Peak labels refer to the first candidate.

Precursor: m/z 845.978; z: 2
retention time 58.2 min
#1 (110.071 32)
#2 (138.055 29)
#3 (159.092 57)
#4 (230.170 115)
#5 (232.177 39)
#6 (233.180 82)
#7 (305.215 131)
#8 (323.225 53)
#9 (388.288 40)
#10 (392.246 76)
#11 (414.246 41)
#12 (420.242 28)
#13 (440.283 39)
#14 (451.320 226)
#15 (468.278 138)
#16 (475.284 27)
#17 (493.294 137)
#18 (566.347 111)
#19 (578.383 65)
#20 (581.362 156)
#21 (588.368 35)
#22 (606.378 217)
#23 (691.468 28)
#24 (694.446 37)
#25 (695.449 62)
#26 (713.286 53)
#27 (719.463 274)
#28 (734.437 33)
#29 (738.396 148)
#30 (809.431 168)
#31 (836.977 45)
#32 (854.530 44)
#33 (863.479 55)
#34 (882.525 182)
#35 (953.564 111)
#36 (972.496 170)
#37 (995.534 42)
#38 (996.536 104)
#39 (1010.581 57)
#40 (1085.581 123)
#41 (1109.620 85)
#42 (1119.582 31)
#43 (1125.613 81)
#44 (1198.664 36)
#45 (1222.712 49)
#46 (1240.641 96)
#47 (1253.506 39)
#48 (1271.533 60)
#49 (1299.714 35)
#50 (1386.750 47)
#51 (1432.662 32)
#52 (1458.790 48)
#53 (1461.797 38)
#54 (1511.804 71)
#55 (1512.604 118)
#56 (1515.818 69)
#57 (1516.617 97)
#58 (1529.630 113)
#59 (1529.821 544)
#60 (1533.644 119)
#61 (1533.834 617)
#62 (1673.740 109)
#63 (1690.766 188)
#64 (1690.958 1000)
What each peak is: 451.320 y1, 566.347 y2, 738.396 y4, 809.431 y5, 972.496 y6, 1085.581 y7, 1198.664 y8, 1299.714 y9, 392.246 b1, 493.294 b2, 606.378 b3, 719.463 b4, 882.525 b5, 953.564 b6, 1010.581 b7, 1125.613 b8, 1240.641 b9, 475.284 b2-H2O, 588.368 b3-H2O, 578.383 a3, 691.468 a4, 854.530 a5, 836.977 prec-H2O 2+, 1690.958 prec, 305.215 intact tag
Potential peptides:
1. [TMTpro]-STILYAGN[Deamidated]DK[TMTpro] | 0.99
Modified residues: a TMTpro tag on the N-terminus, deamidation on N8 and a TMTpro tag on K10
Molecular formula: C63[13C]14H125N13[15N]4O24
Theoretical neutral mass: 1689.9434 Da
Backbone bonds with an ion: 9 of 9
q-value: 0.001

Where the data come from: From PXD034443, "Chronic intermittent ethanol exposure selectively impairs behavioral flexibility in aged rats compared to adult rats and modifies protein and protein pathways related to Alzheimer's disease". The sample originates from Rattus norvegicus. The sample: material: hippocampus; time: aged (70 weeks old at start); tmt mix: ethanol gavage and water gavage rats; fraction: 4. Digestion protease: trypsin. Which instrument? Q Exactive HF.